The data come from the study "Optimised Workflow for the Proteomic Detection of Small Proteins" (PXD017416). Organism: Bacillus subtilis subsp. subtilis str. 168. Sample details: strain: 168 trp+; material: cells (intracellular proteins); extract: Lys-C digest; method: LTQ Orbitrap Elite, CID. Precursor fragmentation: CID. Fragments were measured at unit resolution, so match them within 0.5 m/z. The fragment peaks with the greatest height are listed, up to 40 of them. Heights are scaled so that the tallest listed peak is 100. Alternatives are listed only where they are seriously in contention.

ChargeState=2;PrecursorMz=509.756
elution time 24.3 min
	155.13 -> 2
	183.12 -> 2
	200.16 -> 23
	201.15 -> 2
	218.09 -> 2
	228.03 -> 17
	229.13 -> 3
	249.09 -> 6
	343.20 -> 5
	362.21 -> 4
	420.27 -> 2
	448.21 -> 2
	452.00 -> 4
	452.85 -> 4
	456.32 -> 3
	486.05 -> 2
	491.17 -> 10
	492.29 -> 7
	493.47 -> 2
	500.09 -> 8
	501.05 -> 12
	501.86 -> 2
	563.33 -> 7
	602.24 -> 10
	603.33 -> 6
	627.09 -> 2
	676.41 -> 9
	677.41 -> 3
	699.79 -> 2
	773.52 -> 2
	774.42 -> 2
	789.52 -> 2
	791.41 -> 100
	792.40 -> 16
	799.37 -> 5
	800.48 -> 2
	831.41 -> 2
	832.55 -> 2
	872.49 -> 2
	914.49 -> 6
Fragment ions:
448.21: y4+
563.33: y5+ +D
676.41: y6+ +I
791.41: y7+ +D
452.85: y8++ +I
228.03: b2+ +NI
343.20: b3+ +D
456.32: b4+ +I
872.49: b8+
773.52: y7-H2O+
200.16: a2+
501.05: precursor-H2O++
677.41: y6+ M+1
792.40: y7+ M+1
Putative IDs: {"NIDIDEATK": "99%"}
Molecular formula: C42H71N11O18
Cleavages seen: 6 of 8
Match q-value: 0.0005
From protein: D-3-phosphoglycerate dehydrogenase (serA, P35136)
Stretches of unproven order: E6-T8